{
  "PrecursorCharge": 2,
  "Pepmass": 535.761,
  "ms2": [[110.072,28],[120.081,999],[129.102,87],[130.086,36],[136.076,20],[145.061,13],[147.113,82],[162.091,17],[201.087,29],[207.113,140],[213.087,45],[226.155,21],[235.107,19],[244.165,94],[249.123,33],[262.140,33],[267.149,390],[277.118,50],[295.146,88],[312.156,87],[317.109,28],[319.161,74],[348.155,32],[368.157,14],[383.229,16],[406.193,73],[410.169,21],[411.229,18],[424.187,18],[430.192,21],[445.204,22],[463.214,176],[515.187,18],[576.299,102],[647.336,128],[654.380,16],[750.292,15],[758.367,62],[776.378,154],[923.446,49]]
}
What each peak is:
y1: 147.113
y2: 262.140
y3: 319.161
y4: 406.193
y5: 463.214
y6: 576.299
y7: 647.336
y8: 776.378
y9: 923.446
b2: 295.146
b3: 424.187
y1-18: 129.102
y1-17: 130.086
y5-18: 445.204
y8-18: 758.367
a2: 267.149
int GS: 145.061
int EA: 201.087
int FE-28: 249.123
int FE: 277.118
int GSGD: 317.109
int FEA: 348.155
Imm-F: 120.081
First choice: FFEALGSGDK 0.99
Modifications: none
Elemental formula: C49H71N11O16
Intensity explained: 82%
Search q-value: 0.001
Order taken from the database: none

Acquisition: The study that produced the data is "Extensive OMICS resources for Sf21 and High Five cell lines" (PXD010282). Species listed for the study: Spodoptera frugiperda and Trichoplusia ni. Sample details: strain: Sf21; material: cells; extract: tryptic peptides, high pH reversed-phase prefractionated; method: MaxQuant Andromeda peak list, HCD FTMS. Digested with trypsin. Fragment m/z values are singly charged equivalents where a charge could be assigned, and as recorded otherwise.